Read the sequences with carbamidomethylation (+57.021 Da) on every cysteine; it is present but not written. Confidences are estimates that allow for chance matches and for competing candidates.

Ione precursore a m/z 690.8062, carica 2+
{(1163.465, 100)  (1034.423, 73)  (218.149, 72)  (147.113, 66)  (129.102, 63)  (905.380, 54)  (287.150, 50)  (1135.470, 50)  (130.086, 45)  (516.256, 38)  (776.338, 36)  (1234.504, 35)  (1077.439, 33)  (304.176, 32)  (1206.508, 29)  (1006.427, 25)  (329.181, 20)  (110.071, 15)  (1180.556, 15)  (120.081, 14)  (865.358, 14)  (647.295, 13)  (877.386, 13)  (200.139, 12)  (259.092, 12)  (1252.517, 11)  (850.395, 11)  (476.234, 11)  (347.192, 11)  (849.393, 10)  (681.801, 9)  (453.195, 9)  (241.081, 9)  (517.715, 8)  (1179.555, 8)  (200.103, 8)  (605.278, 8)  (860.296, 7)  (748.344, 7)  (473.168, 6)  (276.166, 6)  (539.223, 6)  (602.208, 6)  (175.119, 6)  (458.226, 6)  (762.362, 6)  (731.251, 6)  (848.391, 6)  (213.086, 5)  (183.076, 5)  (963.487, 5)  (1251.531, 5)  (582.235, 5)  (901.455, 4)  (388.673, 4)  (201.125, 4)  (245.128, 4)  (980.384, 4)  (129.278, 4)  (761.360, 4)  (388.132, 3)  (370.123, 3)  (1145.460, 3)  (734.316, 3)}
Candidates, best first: {"FRPDMEEEEAK": "99%"}
Chemical formula: C58H89N15O22S
Matched intensity: 88%
Backbone bonds with an ion: 9 of 10
Protein: Proteasome subunit beta type-7 (Psmb7, P70195)
Protein positions: 185-195
Organism: Mus musculus
Measured neutral mass: 1379.598 Da
Stretches of unproven order: F1-R2
Assignments: b9 = 1163.465, b8 = 1034.423, y2 = 218.149, y1 = 147.113, y1-H2O = 129.102, b7 = 905.380, b2-NH3 = 287.150, a9 = 1135.470, y1-NH3 = 130.086, b4 = 516.256, b6 = 776.338, b10 = 1234.504, y9 = 1077.439, b2 = 304.176, a10 = 1206.508, a8 = 1006.427, y3-H2O = 329.181, imm F = 120.081, y7 = 865.358, b5 = 647.295, a7 = 877.386, y2-H2O = 200.139, int EE = 259.092, y4 = 476.234, y3 = 347.192, precursor-H2O²⁺ = 681.801, b7²⁺ = 453.195, int EE-H2O = 241.081, b8²⁺ = 517.715, y5 = 605.278, a6 = 748.344, int PDME = 473.168, y9²⁺ = 539.223, int PDMEE = 602.208, y4-H2O = 458.226, int PDMEEE = 731.251, int PD = 213.086, b9²⁺ = 582.235, b6²⁺ = 388.673, y2-NH3 = 201.125, y8 = 980.384, int EEE = 388.132, int EEE-H2O = 370.123, b9-H2O = 1145.460, y6 = 734.316

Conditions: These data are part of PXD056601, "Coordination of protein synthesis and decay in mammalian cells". This sample is of Mus musculus origin. Protein digestion was performed with trypsin. Precursors were fragmented using HCD; instrument: Orbitrap Exploris 480.